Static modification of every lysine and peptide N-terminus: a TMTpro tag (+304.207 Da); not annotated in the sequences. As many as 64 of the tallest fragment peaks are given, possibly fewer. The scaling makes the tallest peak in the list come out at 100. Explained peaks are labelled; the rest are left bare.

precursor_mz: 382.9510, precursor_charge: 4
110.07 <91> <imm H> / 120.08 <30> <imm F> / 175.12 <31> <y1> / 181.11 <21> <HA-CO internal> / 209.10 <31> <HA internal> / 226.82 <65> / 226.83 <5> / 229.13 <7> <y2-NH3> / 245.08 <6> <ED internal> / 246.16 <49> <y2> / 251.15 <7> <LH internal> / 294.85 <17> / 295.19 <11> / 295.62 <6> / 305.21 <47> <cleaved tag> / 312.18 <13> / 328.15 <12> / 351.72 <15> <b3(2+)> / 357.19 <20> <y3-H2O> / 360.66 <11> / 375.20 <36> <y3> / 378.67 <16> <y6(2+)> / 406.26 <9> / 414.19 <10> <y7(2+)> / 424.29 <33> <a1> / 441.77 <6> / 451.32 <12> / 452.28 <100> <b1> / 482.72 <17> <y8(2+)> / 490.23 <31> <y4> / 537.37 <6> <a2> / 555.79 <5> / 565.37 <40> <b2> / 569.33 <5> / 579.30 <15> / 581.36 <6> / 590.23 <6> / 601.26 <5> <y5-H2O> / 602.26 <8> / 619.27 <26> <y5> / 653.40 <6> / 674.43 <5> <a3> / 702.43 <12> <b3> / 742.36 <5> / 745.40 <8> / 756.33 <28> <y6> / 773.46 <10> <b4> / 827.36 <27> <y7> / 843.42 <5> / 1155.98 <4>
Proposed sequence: FLHAHEDEAR (confidence 0.99)
Modified residues: only the fixed ones; Molecular formula: C61[13C]7H102N18[15N]2O20; Monoisotopic mass: 1527.7755 Da; Precursor mass error: -0.4 ppm; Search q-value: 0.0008; Taxon: Bdellovibrio bacteriovorus; Residues the ladder does not order: none

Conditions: Digestion was done with trypsin. Spectrometer: Orbitrap Fusion Lumos.